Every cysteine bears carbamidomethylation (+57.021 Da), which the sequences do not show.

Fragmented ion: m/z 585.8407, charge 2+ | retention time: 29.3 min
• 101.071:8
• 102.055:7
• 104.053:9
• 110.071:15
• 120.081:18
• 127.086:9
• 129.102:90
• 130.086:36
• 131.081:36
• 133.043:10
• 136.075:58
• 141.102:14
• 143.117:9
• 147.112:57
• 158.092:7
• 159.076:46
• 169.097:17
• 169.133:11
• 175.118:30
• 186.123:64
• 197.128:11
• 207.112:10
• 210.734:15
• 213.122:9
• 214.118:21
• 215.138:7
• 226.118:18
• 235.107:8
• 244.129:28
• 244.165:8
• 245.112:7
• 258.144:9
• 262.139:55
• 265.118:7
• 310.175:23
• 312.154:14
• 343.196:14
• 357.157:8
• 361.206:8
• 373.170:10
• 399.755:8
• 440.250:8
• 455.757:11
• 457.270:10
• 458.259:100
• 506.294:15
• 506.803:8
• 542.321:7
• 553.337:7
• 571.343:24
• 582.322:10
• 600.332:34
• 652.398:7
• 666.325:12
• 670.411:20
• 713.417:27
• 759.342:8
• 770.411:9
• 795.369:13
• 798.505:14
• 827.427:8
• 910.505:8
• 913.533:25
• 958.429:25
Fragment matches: y1 +K at 147.112 | y2 +D at 262.139 | y3 +V at 361.206 | y4 +P at 458.259 | y5 +I at 571.343 | y6 +V at 670.411 | y7 +K at 798.505 | y7(2+) at 399.755 | y8 +D at 913.533 | y8(2+) at 457.270 | y9(2+) +V at 506.803 | y10(2+) +A at 542.321 | b2 +SA at 159.076 | b3 +V at 258.144 | b4 +D at 373.170 | b6 +KV at 600.332 | b7 +I at 713.417 | y1-H2O at 129.102 | y1-NH3 at 130.086 | y2-H2O at 244.129 | y2-NH3 at 245.112 | y3-H2O at 343.196 | y4-H2O at 440.250 | y5-H2O at 553.337 | y6-H2O at 652.398 | b6-H2O at 582.322 | a2 at 131.081 | internal-PV-CO at 169.133 | internal-PV at 197.128 | internal-PVD at 312.154
Interpretation: SAVDKVIPVDK
Conf.: confident, 99%
Other candidates: n/a
Chemical formula: C52H91N13O17 | Calculated monoisotopic mass: 1169.6656 Da | Intensity explained: 59%

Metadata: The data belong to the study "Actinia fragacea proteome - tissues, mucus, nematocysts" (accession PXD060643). Source species: Actinia fragacea. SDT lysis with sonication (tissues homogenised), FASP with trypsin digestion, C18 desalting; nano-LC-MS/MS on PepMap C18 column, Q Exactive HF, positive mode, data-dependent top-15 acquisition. Sample details: material: nematocysts; extract: SDT buffer protein extract, trypsin digest. enzyme=trypsin. MS used: Q Exactive HF.